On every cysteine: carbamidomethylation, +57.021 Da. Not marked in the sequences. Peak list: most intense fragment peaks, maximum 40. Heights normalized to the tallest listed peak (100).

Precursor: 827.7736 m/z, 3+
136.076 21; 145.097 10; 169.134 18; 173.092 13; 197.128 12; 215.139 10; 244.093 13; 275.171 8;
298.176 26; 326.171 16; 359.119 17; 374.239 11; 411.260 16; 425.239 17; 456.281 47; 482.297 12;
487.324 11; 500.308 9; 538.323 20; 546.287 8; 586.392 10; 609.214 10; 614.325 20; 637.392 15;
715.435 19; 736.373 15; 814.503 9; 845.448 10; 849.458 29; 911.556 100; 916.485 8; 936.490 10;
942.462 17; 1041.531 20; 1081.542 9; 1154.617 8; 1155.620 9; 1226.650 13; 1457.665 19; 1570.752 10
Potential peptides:
1) TAAQNHLLSYNEDIPVEVLVQK	0.99
Modifications: none
Formula: C110H177N29O36
Explained intensity: 71%
Bond coverage: 12 of 21
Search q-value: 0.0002
Protein: Proteasome subunit alpha type 4 (A0A0F7SEA8)
Residues: 97-118
Stretches of unproven order: T1-A2, A3-L7, Y10-D13, Q21-K22
Identified fragments: y8 at 911.556, y8 2+ at 456.281, b8 at 849.458, immonium Y at 136.076, internal-PVEVL at 538.323, b13 at 1457.665, y6 at 715.435, internal-PV-CO at 169.134, internal-DIPV at 425.239, internal-NED at 359.119, internal-DIP at 326.171, b7 at 736.373, internal-PVEVLV at 637.392, b2 at 173.092, internal-NE at 244.093, internal-PV at 197.128, y4 at 487.324, y3 at 374.239, b9 at 936.490, a2 at 145.097, y5 at 586.392, b14 at 1570.752, y7 at 814.503, b10-H2O at 1081.542, y2 at 275.171

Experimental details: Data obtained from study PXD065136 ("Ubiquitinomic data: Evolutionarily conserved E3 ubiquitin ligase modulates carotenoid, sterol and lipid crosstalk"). The material is from Phaffia rhodozyma. Sample details: strain: CBS 6938; genotype: wild type; material: cells; time: 12 h culture; extract: K-ε-GG ubiquitin remnant peptide enrichment. The protein sample was treated with trypsin for digestion. The fragmentation method was HCD, and the measurements were made on Q Exactive HF-X.